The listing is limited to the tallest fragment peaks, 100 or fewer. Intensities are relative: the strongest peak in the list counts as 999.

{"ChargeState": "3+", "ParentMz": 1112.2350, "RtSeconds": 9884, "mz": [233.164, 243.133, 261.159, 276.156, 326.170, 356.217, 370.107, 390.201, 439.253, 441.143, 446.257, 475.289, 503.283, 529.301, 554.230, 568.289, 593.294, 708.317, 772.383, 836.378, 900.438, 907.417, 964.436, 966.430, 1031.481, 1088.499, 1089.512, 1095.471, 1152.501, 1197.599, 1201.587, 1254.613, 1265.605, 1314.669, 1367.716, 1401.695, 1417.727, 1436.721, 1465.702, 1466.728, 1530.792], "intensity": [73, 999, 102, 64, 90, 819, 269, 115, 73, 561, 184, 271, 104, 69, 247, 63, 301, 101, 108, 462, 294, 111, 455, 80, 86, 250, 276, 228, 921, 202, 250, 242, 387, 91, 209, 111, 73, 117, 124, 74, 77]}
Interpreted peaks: 276.156 [y2 +EK] | 446.257 [y4 +GL] | 593.294 [y5 +M(ox)] | 708.317 [y6 +D] | 836.378 [y8 +GA] | 907.417 [y9 +A] | 964.436 [y10 +G] | 1095.471 [y11 +M] | 1152.501 [y12 +G] | 1265.605 [y13 +I] | 1465.702 [y15 +SI] | 243.133 [b2 +LE] | 356.217 [b3 +L] | 503.283 [b4 +F] | 529.301 [y5-CH4SO] | 772.383 [y8-CH4SO] | 900.438 [y10-CH4SO] | 1031.481 [y11-CH4SO] | 1088.499 [y12-CH4SO] | 1201.587 [y13-CH4SO] | 1314.669 [y14-CH4SO] | 1401.695 [y15-CH4SO] | 1436.721 [b28-NH3(2+)] | 475.289 [a4] | 233.164 [int. LF-CO] | 261.159 [int. LF] | 326.170 [int. PVE] | 390.201 [int. ELF] | 439.253 [int. PVEL] | 1089.512 [y12-CH4SO M+1]
Leading candidate: LELFPVELEKDSEGLGISIIGMGAGADM(ox)GLEK - good
Chemical formula: C146H240N34O50S2; Error: +3.2 ppm; Share of listed intensity explained: 78%; Bond coverage: 14 of 31; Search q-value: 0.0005; Source protein: Neurabin-2 (Ppp1r9b, Q6R891); Position in protein: 492-523; Protein's organism: Mus musculus; Stretches of unproven order: L1-E2, P5-I17, S18-I19, G25-A26, G29-L30, E31-K32

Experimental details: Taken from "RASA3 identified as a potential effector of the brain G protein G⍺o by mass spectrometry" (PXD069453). The sample material stems from Mus musculus. Sample conditions: material: whole brain lysate immunoprecipitate; treatment: anti-Gαo IP, GDP; dose: 100 µM nucleotide; extract: gel plug in-gel tryptic digest. Proteolysis was carried out with trypsin. Acquisition was done on Q Exactive Plus.